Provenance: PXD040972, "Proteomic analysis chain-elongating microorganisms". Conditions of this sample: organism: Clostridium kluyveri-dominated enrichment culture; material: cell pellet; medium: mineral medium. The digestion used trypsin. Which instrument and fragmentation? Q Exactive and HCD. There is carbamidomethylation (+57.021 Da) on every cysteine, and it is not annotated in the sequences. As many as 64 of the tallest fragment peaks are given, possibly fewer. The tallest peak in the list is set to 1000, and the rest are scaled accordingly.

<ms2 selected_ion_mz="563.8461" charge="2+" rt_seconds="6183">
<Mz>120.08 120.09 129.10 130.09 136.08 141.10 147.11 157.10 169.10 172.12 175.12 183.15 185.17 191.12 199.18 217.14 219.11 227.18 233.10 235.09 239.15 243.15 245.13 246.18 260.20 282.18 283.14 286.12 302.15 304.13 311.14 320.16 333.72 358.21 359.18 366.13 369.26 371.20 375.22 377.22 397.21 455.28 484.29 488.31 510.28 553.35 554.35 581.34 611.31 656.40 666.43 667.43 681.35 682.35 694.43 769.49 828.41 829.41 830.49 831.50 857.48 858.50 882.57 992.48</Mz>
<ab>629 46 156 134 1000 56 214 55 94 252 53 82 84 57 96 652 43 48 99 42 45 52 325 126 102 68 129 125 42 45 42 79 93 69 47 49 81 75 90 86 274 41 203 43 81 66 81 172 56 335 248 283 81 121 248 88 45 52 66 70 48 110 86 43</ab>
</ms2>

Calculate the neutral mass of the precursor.
Applying (m/z − 1.00728) × 2 yields 1125.678 Da.

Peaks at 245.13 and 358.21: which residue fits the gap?
The gap equals 113.08 and corresponds to leucine or isoleucine (L/I), which has a residue mass of 113.08.

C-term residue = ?
K = lysine.

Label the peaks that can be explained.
{"147.11": "y1", "260.20": "y2", "375.22": "y3", "488.31": "y4", "656.40": "y6", "769.49": "y7", "882.57": "y8", "245.13": "b2", "358.21": "b3", "129.10": "y1-H2O", "130.09": "y1-NH3", "217.14": "a2", "282.18": "internal-LPA", "397.21": "internal-PAID"}

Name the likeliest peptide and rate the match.
1. MIILPAIDLK, 99%